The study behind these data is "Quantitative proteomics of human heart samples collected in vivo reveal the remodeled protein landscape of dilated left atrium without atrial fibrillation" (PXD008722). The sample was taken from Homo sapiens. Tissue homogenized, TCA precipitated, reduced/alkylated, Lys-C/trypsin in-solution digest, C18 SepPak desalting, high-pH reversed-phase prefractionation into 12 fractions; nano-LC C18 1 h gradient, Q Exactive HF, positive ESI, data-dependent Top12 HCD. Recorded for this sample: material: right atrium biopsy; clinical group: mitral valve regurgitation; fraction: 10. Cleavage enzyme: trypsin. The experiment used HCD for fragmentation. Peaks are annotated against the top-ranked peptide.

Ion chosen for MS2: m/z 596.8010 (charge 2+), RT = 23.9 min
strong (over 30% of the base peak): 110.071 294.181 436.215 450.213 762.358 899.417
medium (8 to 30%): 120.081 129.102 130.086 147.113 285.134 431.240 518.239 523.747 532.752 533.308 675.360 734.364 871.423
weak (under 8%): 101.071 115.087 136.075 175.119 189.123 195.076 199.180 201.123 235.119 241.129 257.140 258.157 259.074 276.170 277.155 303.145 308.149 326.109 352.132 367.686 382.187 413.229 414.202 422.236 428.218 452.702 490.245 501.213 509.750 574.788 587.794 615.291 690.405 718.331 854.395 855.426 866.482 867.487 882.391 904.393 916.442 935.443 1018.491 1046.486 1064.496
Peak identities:
147.113  y1 +K
294.181  y2 +F
431.240  y3 +H
675.360  y5 +PF
935.443  y7 +ME
258.157  b2 +TR
518.239  b4 +ME
615.291  b5 +P
308.149  b5++
762.358  b6 +F
899.417  b7 +H
450.213  b7++
1046.486  b8 +F
523.747  b8++
129.102  y1-H2O
130.086  y1-NH3
276.170  y2-H2O
277.155  y2-NH3
413.229  y3-H2O
241.129  b2-NH3
501.213  b4-NH3
882.391  b7-NH3
490.245  a4
734.364  a6
871.423  a7
1018.491  a8
587.794  precursor-H2O++
257.140  int(FH-CO)
285.134  int(FH)
382.187  int(PFH)
110.071  imm. H
120.081  imm. F
Interpretation: TRMEPFHFK
Probability correct: 99%
Alternative assignments: none found
Error: +1.3 ppm
Matched intensity: 81%
From protein: Plasma protease C1 inhibitor (SERPING1, P05155)
Taxon: Homo sapiens
Neutral mass: 1191.587 Da